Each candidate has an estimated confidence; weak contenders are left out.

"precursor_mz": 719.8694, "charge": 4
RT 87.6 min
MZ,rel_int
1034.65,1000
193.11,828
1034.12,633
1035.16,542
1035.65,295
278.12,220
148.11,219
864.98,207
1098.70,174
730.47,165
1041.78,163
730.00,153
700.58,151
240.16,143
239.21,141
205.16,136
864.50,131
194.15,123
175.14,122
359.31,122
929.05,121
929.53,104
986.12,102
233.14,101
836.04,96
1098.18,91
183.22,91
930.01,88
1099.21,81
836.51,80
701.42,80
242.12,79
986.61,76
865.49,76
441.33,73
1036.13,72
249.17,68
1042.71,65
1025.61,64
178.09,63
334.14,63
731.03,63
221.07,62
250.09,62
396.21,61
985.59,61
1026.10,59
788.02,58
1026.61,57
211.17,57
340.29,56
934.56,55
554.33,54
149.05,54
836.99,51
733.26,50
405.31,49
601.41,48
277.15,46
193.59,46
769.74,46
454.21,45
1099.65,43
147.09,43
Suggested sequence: [Carbamidomethyl]-YGYLQKPLEGPDNFRPEDVIEALR
Chance of being right: 80%
Precursor neutral mass: 2875.448 Da
Labelled peaks:
m/z 175.14: y1
m/z 193.11: a1
m/z 221.07: b1
m/z 278.12: b2
m/z 359.31: y3
m/z 441.33: b3
m/z 554.33: b4
m/z 601.41: y5
m/z 700.58: y6
m/z 701.42: y6 iso1
m/z 730.00: y12^2
m/z 836.04: y14^2
m/z 864.50: y15^2
m/z 929.05: y16^2
m/z 985.59: y17^2
m/z 1034.12: y18^2
m/z 1041.78: y9
m/z 1042.71: y9 iso1
m/z 1098.18: y19^2

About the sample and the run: Protein cleavage by trypsin. The data were collected using HCD fragmentation. Expect fragment mass errors of up to 0.5 m/z.